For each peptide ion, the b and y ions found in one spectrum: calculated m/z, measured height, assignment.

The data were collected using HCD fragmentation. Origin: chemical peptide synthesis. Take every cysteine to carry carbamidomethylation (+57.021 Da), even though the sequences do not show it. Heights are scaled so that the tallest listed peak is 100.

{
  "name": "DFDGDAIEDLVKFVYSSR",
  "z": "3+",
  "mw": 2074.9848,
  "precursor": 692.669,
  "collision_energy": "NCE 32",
  "MZ": [907.452, 849.938, 763.914, 263.103, 886.478, 758.383, 728.396, 671.854, 175.119, 985.547, 512.246, 821.428, 1342.700, 378.130, 611.315, 1098.631],
  "RelativeIntensity": [100, 56, 36, 34, 32, 27, 25, 23, 19, 17, 17, 15, 13, 7, 5, 5],
  "assignment": ["y16^2", "y15^2", "y13^2", "b2", "y7", "y6", "y12^2", "y11^2", "y1", "y8", "y4", "y14^2", "y11", "b3", "y5", "y9"]
}

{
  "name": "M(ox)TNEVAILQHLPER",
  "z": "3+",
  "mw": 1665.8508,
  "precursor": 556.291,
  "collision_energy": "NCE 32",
  "MZ": [538.814, 401.214, 651.357, 588.348, 709.891, 779.416, 514.298, 892.500, 652.870, 503.296, 446.754, 249.090, 175.119, 1076.621, 326.182, 1005.584, 760.415, 390.212, 662.281, 492.176, 1175.690, 363.133, 577.287, 775.365, 888.450, 591.244, 304.162],
  "RelativeIntensity": [100, 86, 66, 55, 47, 45, 43, 41, 33, 31, 31, 31, 27, 25, 19, 16, 13, 9, 7, 7, 4, 4, 4, 4, 3, 3, 3],
  "assignment": ["y9^2", "y3", "y5", "y10^2", "y12^2", "y6", "y4", "y7", "y11^2", "y8^2", "y7^2", "b2", "y1", "y9", "y5^2", "y8", "y13^2", "y6^2", "b6", "b4", "y10", "b3", "b10^2", "b7", "b8", "b5", "y2"]
}

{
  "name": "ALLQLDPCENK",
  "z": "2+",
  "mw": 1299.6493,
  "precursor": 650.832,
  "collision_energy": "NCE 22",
  "MZ": [558.771, 647.282, 762.309, 875.393, 185.128, 298.213, 1003.451, 426.271, 539.355, 502.229, 654.382, 1116.535, 261.156, 615.313, 147.113, 390.198, 1040.508, 324.145, 1154.551, 911.466, 381.658, 751.435],
  "RelativeIntensity": [100, 73, 64, 61, 52, 40, 36, 36, 29, 25, 24, 15, 11, 6, 4, 4, 3, 2, 2, 1, 1, 1],
  "assignment": ["y9^2", "y5", "y6", "y7", "b2", "b3", "y8", "b4", "b5", "y8^2", "b6", "y9", "y2", "y10^2", "y1", "y3", "b9", "y5^2", "b10", "b8", "y6^2", "b7"]
}

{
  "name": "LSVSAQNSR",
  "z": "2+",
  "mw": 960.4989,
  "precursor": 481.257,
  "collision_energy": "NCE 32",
  "MZ": [662.322, 761.390, 575.290, 848.422, 201.123, 504.252, 376.194, 381.199, 175.119, 262.151, 331.664, 288.148, 387.224, 300.192, 252.630, 424.715, 458.261],
  "RelativeIntensity": [100, 36, 30, 29, 27, 17, 8, 4, 3, 3, 2, 2, 2, 1, 1, 1, 1],
  "assignment": ["y6", "y7", "y5", "y8", "b2", "y4", "y3", "y7^2", "y1", "y2", "y6^2", "y5^2", "b4", "b3", "y4^2", "y8^2", "b5"]
}

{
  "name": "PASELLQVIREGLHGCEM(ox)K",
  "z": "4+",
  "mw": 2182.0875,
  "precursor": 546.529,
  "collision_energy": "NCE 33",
  "MZ": [672.340, 169.097, 696.019, 843.427, 786.885, 673.321, 722.855, 640.243, 899.969, 389.155, 600.315, 498.256, 294.148, 647.362, 147.113, 385.172, 562.620, 630.656, 611.340, 964.490, 256.129, 643.329, 777.302, 524.926, 474.207, 616.779, 739.398, 587.642, 583.221, 515.291, 449.217],
  "RelativeIntensity": [100, 93, 72, 69, 69, 57, 48, 45, 39, 37, 35, 33, 31, 25, 24, 23, 21, 20, 15, 15, 14, 14, 13, 12, 8, 7, 7, 7, 6, 6, 4],
  "assignment": ["y17^3", "b2", "y18^3", "y14^2", "y13^2", "y11^2", "y12^2", "y5", "y15^2", "y6^2", "y15^3", "b5", "y2", "b12^2", "y1", "b4", "y14^3", "b17^3", "b6", "y16^2", "b3", "y16^3", "y6", "y13^3", "y8^2", "y10^2", "b7", "b16^3", "y4", "b14^3", "y11^3"]
}

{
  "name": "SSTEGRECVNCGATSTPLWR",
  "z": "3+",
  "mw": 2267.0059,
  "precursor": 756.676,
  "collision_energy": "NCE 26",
  "MZ": [860.462, 759.415, 571.335, 988.521, 1120.469, 672.383, 1006.426, 931.500, 669.264, 704.783, 175.119, 640.753, 560.738, 1148.552, 755.306, 574.779, 1047.478, 286.171, 907.357, 996.954, 175.071, 618.284, 474.282],
  "RelativeIntensity": [100, 77, 72, 54, 36, 36, 36, 34, 21, 21, 18, 18, 18, 17, 15, 14, 10, 8, 7, 7, 6, 5, 5],
  "assignment": ["y7", "y6", "y4", "y9", "b10", "y5", "b9", "y8", "b12^2", "b13^2", "y1", "b11^2", "b10^2", "y10", "b14^2", "y10^2", "y18^2", "y4^2", "b8", "y17^2", "b2", "b6", "y3"]
}